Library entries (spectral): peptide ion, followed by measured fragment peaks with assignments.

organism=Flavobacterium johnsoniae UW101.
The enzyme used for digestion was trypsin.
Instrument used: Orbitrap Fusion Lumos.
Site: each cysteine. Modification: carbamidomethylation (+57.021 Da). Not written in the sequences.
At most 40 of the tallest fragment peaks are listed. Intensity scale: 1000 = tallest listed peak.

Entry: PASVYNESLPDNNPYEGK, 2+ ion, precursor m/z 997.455
169.096|303 [b2], 187.106|81 [y2-NH3], 204.133|192 [y2],
233.127|129 [int PY-CO], 238.117|419 [b3-H2O], 256.127|657 [b3],
261.122|134 [int PY], 309.191|168, 311.137|87,
313.113|77, 315.165|239 [y3-H2O], 327.128|97 [int PDN],
327.201|243 [a4], 333.175|211 [y3], 337.185|343 [b4-H2O],
355.195|264 [b4], 375.164|75 [int NPY], 390.163|218 [int PYE],
424.143|161, 441.170|306 [int PDNN], 490.263|167 [a5],
496.237|78 [y4], 518.256|86 [b5], 575.278|97 [y5-H2O],
587.279|83, 593.289|804 [y5], 610.284|81,
615.275|81 [b6-NH3], 684.259|84, 707.332|181 [y6],
761.340|82 [b7], 821.372|156 [y7], 830.335|125,
943.442|87 [b9-H2O], 1015.435|89 [y9-H2O], 1016.429|206 [y9-NH3],
1033.451|1000 [y9], 1146.535|104 [y10], 1233.563|108 [y11],
1476.638|72 [y13]
Confidence in the match: 0.99